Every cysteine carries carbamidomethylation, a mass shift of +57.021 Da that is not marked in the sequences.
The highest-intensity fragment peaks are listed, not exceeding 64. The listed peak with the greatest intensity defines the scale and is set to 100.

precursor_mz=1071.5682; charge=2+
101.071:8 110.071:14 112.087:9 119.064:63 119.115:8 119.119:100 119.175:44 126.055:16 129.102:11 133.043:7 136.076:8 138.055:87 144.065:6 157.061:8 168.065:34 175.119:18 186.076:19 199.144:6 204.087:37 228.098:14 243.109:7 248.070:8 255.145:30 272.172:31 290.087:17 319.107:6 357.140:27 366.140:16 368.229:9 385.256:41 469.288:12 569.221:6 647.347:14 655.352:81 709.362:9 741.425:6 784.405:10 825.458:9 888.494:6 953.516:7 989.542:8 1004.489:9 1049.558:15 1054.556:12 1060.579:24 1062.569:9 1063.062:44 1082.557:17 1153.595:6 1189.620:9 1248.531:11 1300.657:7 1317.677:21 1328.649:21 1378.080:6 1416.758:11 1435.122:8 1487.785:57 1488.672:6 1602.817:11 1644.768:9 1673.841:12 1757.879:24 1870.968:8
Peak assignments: 175.119 y1 +R, 272.172 y2 +P, 385.256 y3 +L, 741.425 y6 +QVE, 888.494 y7 +F, 989.542 y8 +T, 1060.579 y9 +A, 1189.620 y10 +E, 1317.677 y11 +Q, 1416.758 y12 +V, 1487.785 y13 +A, 1602.817 y14 +D, 1673.841 y15 +A, 199.144 b2 +VV, 469.288 b4 +NR, 655.352 b6 +AD, 825.458 b8 +AV, 953.516 b9 +Q, 1082.557 b10 +E, 1153.595 b11 +A, 1757.879 b16, 1870.968 b17 +L, 255.145 y2-NH3, 368.229 y3-NH3, 1300.657 y11-NH3, 709.362 b7-NH3, 1062.569 prec-H2O²⁺, 1063.062 prec-NH3²⁺, 101.071 Q immonium, 112.087 R-NH3 immonium
Peptide: VVNRADAVQEATFQVELPR - firm, 99%
Molecular formula: C93H152N28O30
Monoisotopic mass: 2141.1229 Da
Matched intensity: 44%
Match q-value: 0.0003
Protein: Inter alpha-trypsin inhibitor, heavy chain 4 (Itih4, A6X935)
Taxon: Mus musculus

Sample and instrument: In terms of species, the sample is from Mus musculus. Experimental condition: material: blood plasma. Proteins were cut into peptides with trypsin. Note that fragmentation was by HCD.